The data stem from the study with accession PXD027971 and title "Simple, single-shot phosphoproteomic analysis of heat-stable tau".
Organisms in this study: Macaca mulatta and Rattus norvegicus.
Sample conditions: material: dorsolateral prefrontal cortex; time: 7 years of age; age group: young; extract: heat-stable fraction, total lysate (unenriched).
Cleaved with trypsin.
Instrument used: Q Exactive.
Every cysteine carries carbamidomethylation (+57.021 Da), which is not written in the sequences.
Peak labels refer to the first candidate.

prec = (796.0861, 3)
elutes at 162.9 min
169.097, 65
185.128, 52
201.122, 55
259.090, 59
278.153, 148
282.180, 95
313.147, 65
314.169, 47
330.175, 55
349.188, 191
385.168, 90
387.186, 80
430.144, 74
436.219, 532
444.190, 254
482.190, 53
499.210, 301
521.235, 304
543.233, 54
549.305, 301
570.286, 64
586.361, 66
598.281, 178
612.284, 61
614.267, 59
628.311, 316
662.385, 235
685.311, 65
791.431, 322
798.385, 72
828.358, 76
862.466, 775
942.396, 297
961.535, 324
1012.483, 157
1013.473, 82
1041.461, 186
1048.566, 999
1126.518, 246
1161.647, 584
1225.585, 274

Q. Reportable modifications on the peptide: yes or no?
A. Nope.

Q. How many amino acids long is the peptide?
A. 24 amino acid residues.

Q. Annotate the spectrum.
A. {"169.097": "internal AP", "185.128": "b2", "201.122": "internal IS", "278.153": "y2", "282.180": "b3", "313.147": "internal PASG", "314.169": "internal AEL", "349.188": "y3", "385.168": "internal PTGE", "387.186": "internal SVAE", "436.219": "y4", "444.190": "internal PASGM", "499.210": "internal PTGEN", "549.305": "y5", "598.281": "internal PTGENV", "628.311": "b7", "662.385": "y6", "791.431": "y7", "862.466": "y8", "961.535": "y9", "1012.483": "b11", "1048.566": "y10", "1126.518": "b12", "1161.647": "y11", "1225.585": "b13"}

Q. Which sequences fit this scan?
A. LAPASGMPTGENVISVAELISAMK
Probability: 99%
Close rivals: none in contention

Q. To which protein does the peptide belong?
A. Mitochondrial proton/calcium exchanger protein (LETM1, H9FUB2, Macaca mulatta), residues 635 to 658.

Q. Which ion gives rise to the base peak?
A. For m/z 1048.566, the assignment is y10: the last 10 residues (SVAELISAMK), charge 1+.